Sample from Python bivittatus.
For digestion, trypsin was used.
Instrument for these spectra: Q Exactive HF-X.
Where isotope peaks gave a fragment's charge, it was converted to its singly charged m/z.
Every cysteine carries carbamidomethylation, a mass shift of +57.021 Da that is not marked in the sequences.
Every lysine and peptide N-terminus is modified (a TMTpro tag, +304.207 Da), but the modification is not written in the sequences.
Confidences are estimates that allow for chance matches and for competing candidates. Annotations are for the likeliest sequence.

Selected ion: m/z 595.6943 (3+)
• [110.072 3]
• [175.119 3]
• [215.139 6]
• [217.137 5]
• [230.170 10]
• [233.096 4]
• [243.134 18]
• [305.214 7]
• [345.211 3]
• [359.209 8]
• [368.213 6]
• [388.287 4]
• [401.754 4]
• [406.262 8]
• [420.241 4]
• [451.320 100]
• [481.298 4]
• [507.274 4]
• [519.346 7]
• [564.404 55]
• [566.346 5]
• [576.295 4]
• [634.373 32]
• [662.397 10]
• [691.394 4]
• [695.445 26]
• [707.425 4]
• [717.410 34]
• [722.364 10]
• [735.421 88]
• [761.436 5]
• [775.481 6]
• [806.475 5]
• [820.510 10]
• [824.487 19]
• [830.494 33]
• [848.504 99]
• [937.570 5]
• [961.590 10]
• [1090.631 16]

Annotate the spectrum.
int. TI	215.139
int. IE	243.134
whole tag	305.214
b1	406.262
y1	451.320
b2	519.346
y2	564.404
b3	634.373
y3	695.445
a4	707.425
b4-H2O	717.410
b4	735.421
y4-H2O	806.475
a5	820.510
y4	824.487
b5-H2O	830.494
b5	848.504
y5	937.570
b6	961.590
b7	1090.631

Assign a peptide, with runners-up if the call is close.
TIDTIIEMIK
ID confidence: 0.99

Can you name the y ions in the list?
y1, y2, y3, y4 and y5.

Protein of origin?
Collagen alpha-1(VI) chain (COL6A1, A0A9F2R3C1), residues 230 to 239.

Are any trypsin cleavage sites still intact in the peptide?
No missed cleavages.

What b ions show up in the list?
b1, b2, b3, b4, b5, b6 and b7.